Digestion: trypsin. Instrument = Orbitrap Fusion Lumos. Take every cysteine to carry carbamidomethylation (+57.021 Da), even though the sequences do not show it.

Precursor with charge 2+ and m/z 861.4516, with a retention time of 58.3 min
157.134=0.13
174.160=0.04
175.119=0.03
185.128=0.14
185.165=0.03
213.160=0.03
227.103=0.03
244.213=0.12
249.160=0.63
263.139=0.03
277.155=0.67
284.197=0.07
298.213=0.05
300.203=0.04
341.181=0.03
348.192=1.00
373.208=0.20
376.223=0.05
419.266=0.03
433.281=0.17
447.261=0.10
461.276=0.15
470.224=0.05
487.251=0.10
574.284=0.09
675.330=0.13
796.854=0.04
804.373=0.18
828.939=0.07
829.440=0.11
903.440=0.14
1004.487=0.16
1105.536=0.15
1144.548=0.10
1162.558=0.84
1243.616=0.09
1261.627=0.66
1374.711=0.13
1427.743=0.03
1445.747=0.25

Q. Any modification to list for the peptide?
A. Nope.

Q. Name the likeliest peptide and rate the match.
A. YIAIVGTTVETSNPEK
Match probability: 99%

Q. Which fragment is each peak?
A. int. IA-CO at 157.13; int. IA at 185.13; int. IV-CO at 185.17; int. IV at 213.16; int. PE at 227.10; a2 at 249.16; b2 at 277.16; int. AIV at 284.20; int. IAI at 298.21; b3 at 348.19; y3 at 373.21; a4 at 433.28; b4 at 461.28; y4-NH3 at 470.22; y4 at 487.25; y5 at 574.28; y6 at 675.33; y7 at 804.37; y8 at 903.44; y9 at 1004.49; y10 at 1105.54; y11-H2O at 1144.55; y11 at 1162.56; y12-H2O at 1243.62; y12 at 1261.63; y13 at 1374.71; y14-H2O at 1427.74; y14 at 1445.75

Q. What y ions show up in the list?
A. y3, y4, y5, y6, y7, y8, y9, y10, y11, y12, y13 and y14.

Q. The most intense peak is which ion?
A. It is b3 at m/z 348.192: the first 3 residues (YIA), charge 1+.